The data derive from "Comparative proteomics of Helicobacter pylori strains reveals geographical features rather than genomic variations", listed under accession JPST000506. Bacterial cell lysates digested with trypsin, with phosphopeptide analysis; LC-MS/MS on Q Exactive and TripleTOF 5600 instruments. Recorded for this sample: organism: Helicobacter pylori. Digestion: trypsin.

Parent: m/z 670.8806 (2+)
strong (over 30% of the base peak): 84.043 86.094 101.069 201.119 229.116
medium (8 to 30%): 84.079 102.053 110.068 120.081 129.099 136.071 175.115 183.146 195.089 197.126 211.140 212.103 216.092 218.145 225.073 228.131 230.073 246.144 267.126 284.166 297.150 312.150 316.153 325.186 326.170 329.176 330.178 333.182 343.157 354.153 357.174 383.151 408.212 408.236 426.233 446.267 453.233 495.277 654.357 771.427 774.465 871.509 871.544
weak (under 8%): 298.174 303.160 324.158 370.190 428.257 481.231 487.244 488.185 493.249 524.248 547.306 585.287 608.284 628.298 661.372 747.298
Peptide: DLQIPLNTIDAK (99%)
PTMs: none
Annotation: 218.145 is y2, 333.182 is y3, 446.267 is y4, 547.306 is y5, 661.372 is y6, 774.465 is y7, 871.509 is y8, 229.116 is b2, 357.174 is b3, 316.153 is y3-NH3, 428.257 is y4-H2O, 453.233 is b4-NH3, 201.119 is a2, 329.176 is a3, 325.186 is internal PLN, 654.357 is internal PLNTID, 84.043 is imm(Q-NH3), 84.079 is imm(K-NH3), 86.094 is imm(L/I)